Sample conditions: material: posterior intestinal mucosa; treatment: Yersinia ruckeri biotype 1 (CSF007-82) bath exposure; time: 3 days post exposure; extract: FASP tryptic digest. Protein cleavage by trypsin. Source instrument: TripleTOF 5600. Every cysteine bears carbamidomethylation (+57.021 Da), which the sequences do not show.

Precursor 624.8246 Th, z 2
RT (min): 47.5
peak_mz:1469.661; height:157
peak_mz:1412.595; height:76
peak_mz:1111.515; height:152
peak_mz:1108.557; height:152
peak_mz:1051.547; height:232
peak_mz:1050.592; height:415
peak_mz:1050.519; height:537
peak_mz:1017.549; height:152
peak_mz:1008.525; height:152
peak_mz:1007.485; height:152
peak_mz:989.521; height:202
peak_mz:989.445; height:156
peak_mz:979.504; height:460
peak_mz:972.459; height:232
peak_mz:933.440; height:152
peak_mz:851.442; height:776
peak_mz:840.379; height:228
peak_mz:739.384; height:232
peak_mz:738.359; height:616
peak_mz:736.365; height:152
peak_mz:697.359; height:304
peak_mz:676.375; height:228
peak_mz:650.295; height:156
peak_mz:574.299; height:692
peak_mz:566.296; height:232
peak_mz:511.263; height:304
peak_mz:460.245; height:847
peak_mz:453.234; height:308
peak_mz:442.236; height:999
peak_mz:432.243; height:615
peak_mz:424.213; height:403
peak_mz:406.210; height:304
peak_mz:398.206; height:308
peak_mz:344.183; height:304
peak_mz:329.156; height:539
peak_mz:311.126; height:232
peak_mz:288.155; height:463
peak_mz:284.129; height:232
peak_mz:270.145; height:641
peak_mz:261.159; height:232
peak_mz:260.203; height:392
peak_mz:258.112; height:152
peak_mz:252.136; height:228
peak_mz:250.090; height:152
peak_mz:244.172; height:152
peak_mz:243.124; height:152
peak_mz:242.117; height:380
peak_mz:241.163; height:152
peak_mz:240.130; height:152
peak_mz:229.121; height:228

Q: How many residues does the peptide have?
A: It contains 11 residues.

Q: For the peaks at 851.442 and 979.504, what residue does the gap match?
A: Here the gap is 128.062, a match for glutamine (Q) with its residue mass of 128.059.

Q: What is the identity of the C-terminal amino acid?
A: The residue is lysine (K).

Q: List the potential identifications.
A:
#1 TPAQLDAYELK	0.99

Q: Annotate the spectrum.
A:
252.136	b3-H2O
270.145	b3
398.206	b4
574.299	y10²⁺
697.359	b7
738.359	y6
851.442	y7
979.504	y8
989.445	b9
1050.519	y9

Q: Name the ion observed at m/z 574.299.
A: The ion at m/z 574.299 is y10²⁺, corresponding to the last 10 residues (PAQLDAYELK), charge 2+.

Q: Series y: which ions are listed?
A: y6, y7, y8, y9 and y10.

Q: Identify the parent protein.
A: Annexin (GSONMT00070189001, A0A060WA35), residues 271 to 281; the same sequence is also encoded elsewhere (other genes: 5).